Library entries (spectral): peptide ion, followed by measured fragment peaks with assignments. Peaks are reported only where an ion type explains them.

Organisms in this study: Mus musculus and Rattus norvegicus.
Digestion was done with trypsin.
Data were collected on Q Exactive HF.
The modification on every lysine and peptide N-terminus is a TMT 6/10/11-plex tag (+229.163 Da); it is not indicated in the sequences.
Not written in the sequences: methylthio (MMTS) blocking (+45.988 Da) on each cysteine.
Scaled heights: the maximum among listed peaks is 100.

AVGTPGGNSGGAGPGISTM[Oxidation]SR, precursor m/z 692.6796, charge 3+
[155.081:36] internal PG
[158.091:11] y(1)-NH3
[175.118:20] y(1)
[202.081:9] internal NS
[212.101:28] internal PGG
[230.169:41] intact tag
[262.149:11] y(2)
[273.211:26] a(1)
[301.205:49] b(1)
[326.143:16] internal PGGN
[372.279:13] a(2)
[400.273:32] b(2)
[432.713:22] y(8)^2
[457.295:47] b(3)
[530.347:29] a(4)
[533.264:35] y(5)-CH4SO
[540.331:24] b(4)-H2O
[558.341:100] b(4)
[597.262:54] y(5)
[703.369:20] y(7)-CH4SO
[712.414:15] b(6)
[767.367:16] y(7)
[769.435:20] b(7)
[800.421:33] y(8)-CH4SO
[857.443:31] y(9)-CH4SO
[864.419:32] y(8)
[883.480:16] b(8)
[921.441:34] y(9)
[1042.522:10] y(12)-CH4SO
[1155.594:13] b(12)
[1212.615:13] b(13)
Conf.: 0.99

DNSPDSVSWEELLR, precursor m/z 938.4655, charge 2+
[158.091:25] y(1)-NH3
[159.091:74] imm. W
[175.118:70] y(1)
[213.086:38] internal PD
[230.168:61] intact tag
[241.080:8] internal EE-H2O
[246.122:17] internal SW-CO
[259.091:28] internal EE
[271.173:9] y(2)-NH3
[274.117:32] internal SW
[282.106:22] internal SPD-H2O
[300.116:23] internal SPD
[316.127:10] internal WE
[345.195:85] b(1)
[401.284:22] y(3)
[431.242:21] a(2)
[459.238:51] b(2)
[518.274:43] a(3)
[530.327:29] y(4)
[546.270:55] b(3)
[758.349:100] b(5)
[827.368:21] b(6)-H2O
[845.378:19] b(6)
[916.455:8] a(7)
[929.455:32] prec-H2O^2
[932.478:20] y(7)
[944.446:20] b(7)
[1031.477:16] b(8)
[1118.580:75] y(9)
[1330.655:26] y(11)
[1417.687:18] y(12)
[1475.638:8] b(11)
[1531.732:16] y(13)
[1532.738:16] y(13) M+1
[1701.798:17] b(13)
Conf.: 0.99

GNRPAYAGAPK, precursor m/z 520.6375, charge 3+
[136.075:73] imm. Y
[230.169:75] intact tag
[237.166:17] y(2)^2
[279.170:18] b(3)^2
[287.190:18] b(1)
[319.183:20] b(4)-NH3^2
[376.273:35] y(1)
[401.232:23] b(2)
[473.326:100] y(2)
[540.306:54] b(3)-NH3
[544.292:17] b(9)^2
[601.382:33] y(4)
[708.394:60] b(5)-NH3
[1003.569:15] y(8)
[1059.588:21] a(9)
[1087.580:13] b(9)
Conf.: 0.99